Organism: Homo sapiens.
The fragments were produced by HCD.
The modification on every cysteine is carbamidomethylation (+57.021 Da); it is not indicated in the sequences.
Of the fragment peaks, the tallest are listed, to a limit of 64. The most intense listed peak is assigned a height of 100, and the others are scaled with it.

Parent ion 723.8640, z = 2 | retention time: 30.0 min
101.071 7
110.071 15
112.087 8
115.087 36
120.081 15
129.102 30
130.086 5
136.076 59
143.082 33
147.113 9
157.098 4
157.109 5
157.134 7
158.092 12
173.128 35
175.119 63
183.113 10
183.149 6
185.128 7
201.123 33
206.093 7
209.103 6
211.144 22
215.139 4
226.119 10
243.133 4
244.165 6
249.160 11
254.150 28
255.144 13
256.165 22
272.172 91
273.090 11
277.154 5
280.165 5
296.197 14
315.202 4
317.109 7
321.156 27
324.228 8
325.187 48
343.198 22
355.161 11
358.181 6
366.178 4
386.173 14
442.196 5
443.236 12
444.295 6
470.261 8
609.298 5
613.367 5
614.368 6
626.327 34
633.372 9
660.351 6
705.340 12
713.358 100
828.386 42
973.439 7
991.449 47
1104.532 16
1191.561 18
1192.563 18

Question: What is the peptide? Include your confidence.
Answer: AALSLYDSPQEPR
Posterior probability: 99%

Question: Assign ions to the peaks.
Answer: 101.07 (immonium Q); 112.09 (immonium R-NH3); 115.09 (a(2)); 136.08 (immonium Y); 143.08 (b(2)); 157.11 (y(1)-H2O); 157.13 (int AL-CO); 158.09 (y(1)-NH3); 173.13 (int LS-CO); 175.12 (y(1)); 183.11 (int LS-H2O); 185.13 (int AL); 201.12 (int LS); 226.12 (int PQ); 249.16 (int LY-CO); 255.14 (y(2)-NH3); 256.17 (b(3)); 272.17 (y(2)); 277.15 (int LY); 315.20 (a(4)); 325.19 (b(4)-H2O); 343.20 (b(4)); 355.16 (int PQE); 442.20 (int SPQE); 609.30 (y(5)-NH3); 626.33 (y(5)); 713.36 (y(6)); 828.39 (y(7)); 973.44 (y(8)-H2O); 991.45 (y(8)); 1104.53 (y(9)); 1191.56 (y(10)); 1192.56 (y(10) 13C)

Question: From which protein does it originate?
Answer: Docking protein 2 (DOK2, O60496), residues 352 to 364.

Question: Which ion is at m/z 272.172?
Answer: Ion: y(2). m/z: 272.172. Corresponds to the last 2 residues (PR), charge 1+.

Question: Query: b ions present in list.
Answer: b2, b3 and b4.

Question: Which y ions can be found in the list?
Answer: y1, y2, y5, y6, y7, y8, y9 and y10.